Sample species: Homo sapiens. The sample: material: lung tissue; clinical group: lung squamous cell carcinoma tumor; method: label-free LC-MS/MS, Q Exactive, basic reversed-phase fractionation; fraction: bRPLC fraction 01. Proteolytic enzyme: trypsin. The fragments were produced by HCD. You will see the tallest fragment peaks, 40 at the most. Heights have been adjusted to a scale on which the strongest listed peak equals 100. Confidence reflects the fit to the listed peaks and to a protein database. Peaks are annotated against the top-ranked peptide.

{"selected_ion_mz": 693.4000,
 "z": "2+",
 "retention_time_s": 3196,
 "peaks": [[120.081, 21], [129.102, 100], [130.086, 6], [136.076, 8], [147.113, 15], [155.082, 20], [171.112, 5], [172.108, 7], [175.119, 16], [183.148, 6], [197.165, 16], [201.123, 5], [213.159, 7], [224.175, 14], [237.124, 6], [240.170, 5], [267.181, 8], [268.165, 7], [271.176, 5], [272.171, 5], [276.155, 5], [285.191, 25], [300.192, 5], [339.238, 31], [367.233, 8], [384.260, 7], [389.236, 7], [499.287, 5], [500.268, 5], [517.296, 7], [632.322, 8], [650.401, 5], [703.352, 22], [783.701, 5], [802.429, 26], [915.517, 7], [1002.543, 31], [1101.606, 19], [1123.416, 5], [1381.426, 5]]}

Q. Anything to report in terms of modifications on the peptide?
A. Yes, namely carbamylation on the N-terminus.

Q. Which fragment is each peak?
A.
y1-H2O 129.102
y1-NH3 130.086
y1 147.113
VA internal 171.112
b1 172.108
SI internal 201.123
LV internal 213.159
b2-H2O 267.181
b2-NH3 268.165
y2 276.155
b2 285.191
LVS internal 300.192
b3-NH3 367.233
b3 384.260
y3 389.236
b9++ 499.287
y4-NH3 500.268
y4 517.296
y5 632.322
y6 703.352
y7 802.429
y8 915.517
y9 1002.543
y10 1101.606

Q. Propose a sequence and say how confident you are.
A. [+43.0058]-KLVSIVADQLEK
Probability: 90%

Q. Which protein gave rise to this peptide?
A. UDP-N-acetylglucosamine--peptide N-acetylglucosaminyltransferase 110 kDa subunit (OGT, O15294), residues 488 to 499.

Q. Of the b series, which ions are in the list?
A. b1, b2, b3 and b9.